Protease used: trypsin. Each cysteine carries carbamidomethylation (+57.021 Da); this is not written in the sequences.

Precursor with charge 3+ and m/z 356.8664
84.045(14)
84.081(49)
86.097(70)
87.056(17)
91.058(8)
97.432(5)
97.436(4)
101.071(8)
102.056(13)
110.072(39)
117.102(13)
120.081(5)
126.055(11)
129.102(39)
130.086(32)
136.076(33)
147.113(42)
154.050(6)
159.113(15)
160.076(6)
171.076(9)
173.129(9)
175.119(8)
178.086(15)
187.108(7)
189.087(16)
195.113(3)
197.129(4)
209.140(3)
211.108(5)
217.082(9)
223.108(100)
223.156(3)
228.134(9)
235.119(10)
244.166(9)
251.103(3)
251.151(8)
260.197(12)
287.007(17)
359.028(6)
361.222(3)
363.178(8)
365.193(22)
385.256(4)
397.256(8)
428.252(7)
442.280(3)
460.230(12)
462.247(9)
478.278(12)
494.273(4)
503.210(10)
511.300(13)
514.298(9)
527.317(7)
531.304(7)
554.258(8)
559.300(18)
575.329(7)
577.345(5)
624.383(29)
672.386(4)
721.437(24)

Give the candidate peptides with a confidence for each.
  SYPPHQVIK - 99%

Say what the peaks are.
223.108 → a2
86.097 → imm. L/I
84.081 → imm. K-NH3
147.113 → y1
129.102 → y1-H2O
110.072 → imm. H
136.076 → imm. Y
130.086 → y1-NH3
624.383 → y5
721.437 → y6
365.193 → internal HQV
559.300 → internal PPHQV
84.045 → imm. Q-NH3
478.278 → internal HQVI
460.230 → internal PPHQ
260.197 → y2
235.119 → internal PH
244.166 → y4++
462.247 → internal PHQV
228.134 → internal QV
363.178 → internal PHQ
101.071 → imm. Q
575.329 → internal PHQVI
672.386 → internal PPHQVI
251.103 → b2
195.113 → internal PP
361.222 → y6++

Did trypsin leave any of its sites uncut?
No missed sites.

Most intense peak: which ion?
That's a2 at m/z 223.108, in other words the first 2 residues (SY), charge 1+, minus CO.